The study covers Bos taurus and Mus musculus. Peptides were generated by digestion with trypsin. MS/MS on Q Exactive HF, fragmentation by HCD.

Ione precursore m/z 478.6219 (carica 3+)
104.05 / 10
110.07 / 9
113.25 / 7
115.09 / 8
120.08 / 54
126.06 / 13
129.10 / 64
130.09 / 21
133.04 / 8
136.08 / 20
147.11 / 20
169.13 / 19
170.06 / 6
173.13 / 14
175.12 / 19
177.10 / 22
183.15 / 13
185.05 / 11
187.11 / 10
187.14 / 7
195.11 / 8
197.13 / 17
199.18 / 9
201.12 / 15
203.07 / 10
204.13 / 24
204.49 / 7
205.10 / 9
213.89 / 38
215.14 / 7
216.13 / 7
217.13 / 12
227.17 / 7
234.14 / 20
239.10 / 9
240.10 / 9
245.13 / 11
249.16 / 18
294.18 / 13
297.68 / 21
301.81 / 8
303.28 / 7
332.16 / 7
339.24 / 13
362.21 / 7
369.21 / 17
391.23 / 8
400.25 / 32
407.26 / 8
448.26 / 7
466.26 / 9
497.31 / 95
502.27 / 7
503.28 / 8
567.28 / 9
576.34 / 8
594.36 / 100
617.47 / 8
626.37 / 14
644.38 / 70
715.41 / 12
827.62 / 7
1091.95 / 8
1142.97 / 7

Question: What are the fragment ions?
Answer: 147.11 is y1; 204.13 is y2; 400.25 is y4; 497.31 is y5; 249.16 is y5++; 594.36 is y6; 297.68 is y6++; 205.10 is b2; 644.38 is b6; 129.10 is y1-H2O; 130.09 is y1-NH3; 187.11 is y2-NH3; 626.37 is b6-H2O; 362.21 is b7-H2O++; 177.10 is a2; 169.13 is int(PV-CO); 195.11 is int(PP); 197.13 is int(PV); 339.24 is int(KPL); 391.23 is int(PVPP); 407.26 is int(PLPV); 448.26 is int(PPPVG); 120.08 is F immonium

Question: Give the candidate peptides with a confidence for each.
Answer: GFTKPLPVPPPVGK (secure)

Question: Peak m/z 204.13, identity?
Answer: For m/z 204.13, the assignment is y2: the last 2 residues (GK), charge 1+.